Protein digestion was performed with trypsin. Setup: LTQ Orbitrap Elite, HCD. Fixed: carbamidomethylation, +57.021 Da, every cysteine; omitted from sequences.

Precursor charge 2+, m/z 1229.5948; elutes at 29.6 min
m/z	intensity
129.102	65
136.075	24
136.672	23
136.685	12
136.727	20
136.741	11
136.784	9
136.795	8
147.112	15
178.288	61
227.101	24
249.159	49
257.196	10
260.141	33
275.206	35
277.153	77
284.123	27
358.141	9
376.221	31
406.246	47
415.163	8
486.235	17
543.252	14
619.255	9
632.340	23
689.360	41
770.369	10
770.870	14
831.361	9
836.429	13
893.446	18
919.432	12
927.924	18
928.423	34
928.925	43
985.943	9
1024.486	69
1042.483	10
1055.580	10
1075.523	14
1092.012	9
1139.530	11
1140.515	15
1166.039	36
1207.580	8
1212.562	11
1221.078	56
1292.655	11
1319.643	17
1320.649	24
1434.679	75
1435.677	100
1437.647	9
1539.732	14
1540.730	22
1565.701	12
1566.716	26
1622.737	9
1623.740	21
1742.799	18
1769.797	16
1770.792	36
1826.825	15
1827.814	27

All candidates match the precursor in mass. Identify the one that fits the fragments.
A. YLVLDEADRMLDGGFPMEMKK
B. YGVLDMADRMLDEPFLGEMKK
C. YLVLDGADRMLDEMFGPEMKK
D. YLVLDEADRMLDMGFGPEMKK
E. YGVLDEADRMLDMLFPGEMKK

Answer: D
Matches among the b and y ions: 14 for A, 3 for B, 12 for C, 21 for D and 7 for E.

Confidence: 0.99
Marked peaks:
129.102,y1-H2O
136.075,imm Y
147.112,y1
227.101,int(PE)
249.159,a2
257.196,y2-H2O
260.141,int(MK)
275.206,y2
277.153,b2
284.123,int(GPE)
358.141,int(PEM)
376.221,b3
406.246,y3
415.163,int(GPEM)
486.235,int(PEMK)
632.340,y5
689.360,y6
770.369,y13²⁺
770.870,y13²⁺+i
836.429,y7
893.446,y8
919.432,b8
927.924,y16²⁺
928.423,y16²⁺+i
928.925,y16²⁺+2i
1024.486,y9
1075.523,b9
1139.530,y10
1221.078,precursor-NH3²⁺
1319.643,b11
1320.649,b11+i
1434.679,b12
1435.677,b12+i
1539.732,y13
1540.730,y13+i
1565.701,b13
1622.737,b14
1769.797,b15
1826.825,b16
1827.814,b16+i